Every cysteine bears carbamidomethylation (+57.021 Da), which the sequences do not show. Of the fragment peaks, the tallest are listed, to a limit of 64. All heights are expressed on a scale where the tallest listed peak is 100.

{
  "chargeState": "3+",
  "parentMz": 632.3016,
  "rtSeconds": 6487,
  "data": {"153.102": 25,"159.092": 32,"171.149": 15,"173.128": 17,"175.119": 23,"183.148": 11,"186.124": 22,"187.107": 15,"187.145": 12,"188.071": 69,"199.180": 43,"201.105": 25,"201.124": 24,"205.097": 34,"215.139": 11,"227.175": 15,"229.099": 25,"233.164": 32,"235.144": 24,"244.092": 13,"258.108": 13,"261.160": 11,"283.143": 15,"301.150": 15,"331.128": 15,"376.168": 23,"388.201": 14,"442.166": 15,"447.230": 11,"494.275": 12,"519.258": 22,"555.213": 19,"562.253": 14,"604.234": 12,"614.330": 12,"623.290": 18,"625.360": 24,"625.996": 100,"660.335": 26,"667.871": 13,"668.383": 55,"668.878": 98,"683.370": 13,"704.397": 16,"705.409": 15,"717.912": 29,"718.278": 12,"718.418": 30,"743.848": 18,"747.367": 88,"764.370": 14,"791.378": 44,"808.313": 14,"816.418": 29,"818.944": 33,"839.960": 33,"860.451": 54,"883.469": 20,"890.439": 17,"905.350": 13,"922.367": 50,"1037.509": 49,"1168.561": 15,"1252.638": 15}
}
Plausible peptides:
#1 GKDFAIDIINSTHDYW 0.99
PTMs: none | Calculated monoisotopic mass: 1893.8897 Da | Error: -3.6 ppm | Share of listed intensity explained: 22% | Backbone bonds with an ion: 8 of 15 | Measured neutral mass: 1893.883 Da | Termini: one end was not made by the enzyme | Residues the ladder does not order: G1-K2, F4-A5, I6-D7, N10-D14
Explained peaks:
mz,ion
159.092,imm W
186.124,b2+
205.097,y1+
283.143,b3-H2O+
301.150,b3+
519.258,b5+
614.330,b6-H2O+
747.367,b7+
764.370,b14++
860.451,b8+
905.350,y7-NH3+
922.367,y7+

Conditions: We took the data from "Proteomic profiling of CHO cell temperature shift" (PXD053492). Organism: Cricetulus griseus. The sample: strain: CHO-K1 (monoclonal antibody producing); material: cells; medium: SFM-II; treatment: 37 °C (no shift). Digestion enzyme: trypsin. Acquisition details: instrument Orbitrap Eclipse, fragmentation HCD.